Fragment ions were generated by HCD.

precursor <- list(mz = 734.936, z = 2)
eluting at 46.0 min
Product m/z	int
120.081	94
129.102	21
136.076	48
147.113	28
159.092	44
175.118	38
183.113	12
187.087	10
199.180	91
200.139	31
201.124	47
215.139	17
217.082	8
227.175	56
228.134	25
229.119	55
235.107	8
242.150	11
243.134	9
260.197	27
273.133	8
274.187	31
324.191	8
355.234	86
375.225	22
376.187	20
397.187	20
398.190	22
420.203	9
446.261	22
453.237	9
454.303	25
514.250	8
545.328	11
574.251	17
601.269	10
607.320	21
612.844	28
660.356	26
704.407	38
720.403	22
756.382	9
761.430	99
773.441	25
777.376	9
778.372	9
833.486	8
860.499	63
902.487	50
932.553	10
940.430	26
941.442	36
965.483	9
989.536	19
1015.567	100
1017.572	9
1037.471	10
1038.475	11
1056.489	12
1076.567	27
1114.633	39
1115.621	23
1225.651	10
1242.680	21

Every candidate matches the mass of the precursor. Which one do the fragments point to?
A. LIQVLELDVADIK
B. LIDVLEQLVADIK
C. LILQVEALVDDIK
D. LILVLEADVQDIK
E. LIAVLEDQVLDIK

A, which is LIQVLELDVADIK. Matched b and y ion counts: 13 for A, 7 for B, 7 for C, 5 for D and 5 for E.

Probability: 0.99
Peaks accounted for:
* 129.102 = y(1)-H2O
* 147.113 = y(1)
* 199.180 = a(2)
* 227.175 = b(2)
* 260.197 = y(2)
* 355.234 = b(3)
* 375.225 = y(3)
* 446.261 = y(4)
* 454.303 = b(4)
* 545.328 = y(5)
* 612.844 = y(11)-H2O++
* 660.356 = y(6)
* 773.441 = y(7)
* 902.487 = y(8)
* 1015.567 = y(9)
* 1114.633 = y(10)